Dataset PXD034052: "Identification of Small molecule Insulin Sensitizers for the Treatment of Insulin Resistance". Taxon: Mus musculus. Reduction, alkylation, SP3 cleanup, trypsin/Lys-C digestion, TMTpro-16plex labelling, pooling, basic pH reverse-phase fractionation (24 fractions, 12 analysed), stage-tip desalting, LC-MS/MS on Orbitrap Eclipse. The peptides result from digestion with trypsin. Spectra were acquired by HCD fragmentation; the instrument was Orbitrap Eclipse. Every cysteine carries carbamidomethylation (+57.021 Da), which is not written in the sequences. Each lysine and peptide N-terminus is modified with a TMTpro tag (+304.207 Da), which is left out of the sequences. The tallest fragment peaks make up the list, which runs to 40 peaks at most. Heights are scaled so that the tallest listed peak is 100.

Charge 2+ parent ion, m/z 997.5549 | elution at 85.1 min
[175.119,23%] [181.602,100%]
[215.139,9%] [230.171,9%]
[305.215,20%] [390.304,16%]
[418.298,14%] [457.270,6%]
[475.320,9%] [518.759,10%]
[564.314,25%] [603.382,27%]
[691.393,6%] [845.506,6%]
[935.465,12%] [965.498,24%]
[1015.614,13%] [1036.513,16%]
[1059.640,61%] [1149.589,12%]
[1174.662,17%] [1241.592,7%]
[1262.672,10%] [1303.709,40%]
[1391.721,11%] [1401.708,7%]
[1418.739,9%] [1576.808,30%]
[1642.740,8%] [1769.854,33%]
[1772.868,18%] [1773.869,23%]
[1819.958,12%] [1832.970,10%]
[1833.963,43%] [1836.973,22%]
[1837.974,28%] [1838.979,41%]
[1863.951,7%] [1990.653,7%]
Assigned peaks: 175.12 = y1 | 215.14 = int(TL) | 305.22 = whole tag | 390.30 = a1 | 418.30 = b1 | 475.32 = b2 | 603.38 = y5 | 691.39 = b4 | 845.51 = y7 | 935.47 = b6 | 1036.51 = b7 | 1059.64 = y9 | 1149.59 = b8 | 1174.66 = y10 | 1262.67 = b9 | 1303.71 = y11 | 1391.72 = b10 | 1401.71 = y12-NH3 | 1418.74 = y12 | 1576.81 = y14
Assignment: LGTDEDTLIEILTTR
Est. probability: 99%
Error: +2.4 ppm | Protein match: Annexin A1 (Anxa1, P10107) | Protein positions: 130-144 | Neutral mass: 1993.095 Da